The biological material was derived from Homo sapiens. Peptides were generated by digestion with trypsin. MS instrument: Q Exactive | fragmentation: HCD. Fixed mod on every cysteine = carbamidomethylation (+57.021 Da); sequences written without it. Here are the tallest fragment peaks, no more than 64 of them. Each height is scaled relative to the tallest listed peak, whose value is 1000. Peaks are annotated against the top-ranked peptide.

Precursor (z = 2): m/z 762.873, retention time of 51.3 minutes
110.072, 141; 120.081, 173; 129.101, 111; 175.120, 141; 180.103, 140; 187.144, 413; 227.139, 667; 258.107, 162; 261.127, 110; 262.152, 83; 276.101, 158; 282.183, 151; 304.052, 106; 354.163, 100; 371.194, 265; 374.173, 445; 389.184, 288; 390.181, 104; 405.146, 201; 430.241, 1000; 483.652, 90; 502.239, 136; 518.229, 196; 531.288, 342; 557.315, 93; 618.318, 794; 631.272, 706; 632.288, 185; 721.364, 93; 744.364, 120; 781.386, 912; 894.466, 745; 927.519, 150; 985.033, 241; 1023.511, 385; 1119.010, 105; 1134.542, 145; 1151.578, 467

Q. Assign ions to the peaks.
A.
ion	m/z
y1	175.120
b2	227.139
QE internal	258.107
LM(ox) internal	261.127
y2	262.152
M(ox)Q internal	276.101
QEL internal	371.194
b3	374.173
LM(ox)Q internal	389.184
M(ox)QE internal	405.146
y4	430.241
b4	502.239
LM(ox)QE internal	518.229
y5	531.288
y6	618.318
b5	631.272
b6	744.364
y7	781.386
y8	894.466
y9	1023.511
y10-NH3	1134.542
y10	1151.578

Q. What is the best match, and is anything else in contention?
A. (ac)-ALM(ox)QELYSTPASR [99%]

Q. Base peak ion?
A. The peak at m/z 430.241 is y4: the last 4 residues (PASR), charge 1+.